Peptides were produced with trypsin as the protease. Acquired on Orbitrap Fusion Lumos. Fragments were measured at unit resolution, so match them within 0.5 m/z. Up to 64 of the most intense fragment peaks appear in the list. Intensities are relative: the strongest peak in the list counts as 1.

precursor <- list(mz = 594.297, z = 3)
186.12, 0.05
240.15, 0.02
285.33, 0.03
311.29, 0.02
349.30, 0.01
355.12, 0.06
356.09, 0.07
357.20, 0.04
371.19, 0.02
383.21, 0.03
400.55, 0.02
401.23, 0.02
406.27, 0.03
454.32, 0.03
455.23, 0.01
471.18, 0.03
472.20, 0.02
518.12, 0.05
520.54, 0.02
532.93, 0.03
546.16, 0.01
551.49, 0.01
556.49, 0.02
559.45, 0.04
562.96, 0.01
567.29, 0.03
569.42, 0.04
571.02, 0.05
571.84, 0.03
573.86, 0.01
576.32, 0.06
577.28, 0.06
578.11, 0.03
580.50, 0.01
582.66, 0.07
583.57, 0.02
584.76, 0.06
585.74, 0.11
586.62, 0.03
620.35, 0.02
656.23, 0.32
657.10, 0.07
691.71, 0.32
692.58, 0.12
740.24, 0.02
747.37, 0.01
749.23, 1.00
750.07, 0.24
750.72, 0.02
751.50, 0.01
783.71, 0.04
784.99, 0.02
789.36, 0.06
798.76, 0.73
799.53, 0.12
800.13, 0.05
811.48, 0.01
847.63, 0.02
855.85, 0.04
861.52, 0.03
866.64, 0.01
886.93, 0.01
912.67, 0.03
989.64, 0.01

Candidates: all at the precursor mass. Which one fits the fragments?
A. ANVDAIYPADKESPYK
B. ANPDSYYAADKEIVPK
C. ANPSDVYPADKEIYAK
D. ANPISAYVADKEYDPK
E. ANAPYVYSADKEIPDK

The answer is ANVDAIYPADKESPYK, option A. Matching b and y ions: 14 for A, 9 for B, 9 for C, 5 for D and 6 for E.

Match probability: 99%
Ion assignments:
ion	m/z
y11++	656.23
y12++ +A	691.71
y13++ +D	749.23
y14++ +V	798.76
b2 +AN	186.12
b3 +V	285.33
b5 +DA	471.18
b4-NH3	383.21
b6-NH3	567.29